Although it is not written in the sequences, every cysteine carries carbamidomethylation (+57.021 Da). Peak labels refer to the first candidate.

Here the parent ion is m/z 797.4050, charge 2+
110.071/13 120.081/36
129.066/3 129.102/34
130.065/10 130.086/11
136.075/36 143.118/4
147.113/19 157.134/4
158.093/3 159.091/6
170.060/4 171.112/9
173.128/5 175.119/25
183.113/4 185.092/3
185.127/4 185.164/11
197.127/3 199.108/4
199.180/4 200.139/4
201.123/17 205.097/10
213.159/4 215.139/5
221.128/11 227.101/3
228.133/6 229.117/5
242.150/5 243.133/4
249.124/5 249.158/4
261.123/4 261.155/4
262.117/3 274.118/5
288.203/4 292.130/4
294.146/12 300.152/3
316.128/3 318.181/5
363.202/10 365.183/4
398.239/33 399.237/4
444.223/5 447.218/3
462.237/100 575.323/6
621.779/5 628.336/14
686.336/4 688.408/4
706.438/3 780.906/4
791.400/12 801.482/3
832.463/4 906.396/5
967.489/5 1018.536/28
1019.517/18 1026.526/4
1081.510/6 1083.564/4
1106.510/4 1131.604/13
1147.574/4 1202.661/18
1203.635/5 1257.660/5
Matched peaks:
mz,ion
147.113,y1 +K
294.146,y2 +M[Oxidation]
365.183,y3 +A
462.237,y4 +P
575.323,y5 +I
688.408,y6 +L
801.482,y7 +I
1147.574,y10 +GCE
205.097,b2 +FG
318.181,b3 +L
447.218,b4 +E
906.396,b8
129.102,y1-H2O
130.086,y1-NH3
398.239,y4-CH4SO
444.223,y4-H2O
300.152,GLE internal
316.128,PAM[Oxidation] internal
120.081,F immonium
Proposed peptide: FGLEGCEILIPAM[Oxidation]K [secure]
Molecular formula: C71H116N16O21S2
Precursor mass error: +0.8 ppm
Bond coverage: 10 of 13
Observed mass: 1592.795 Da

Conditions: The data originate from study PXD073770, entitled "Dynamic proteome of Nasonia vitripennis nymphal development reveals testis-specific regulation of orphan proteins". Sample from Nasonia vitripennis. Enzymatic digestion was performed using trypsin. These spectra were measured on Q Exactive HF.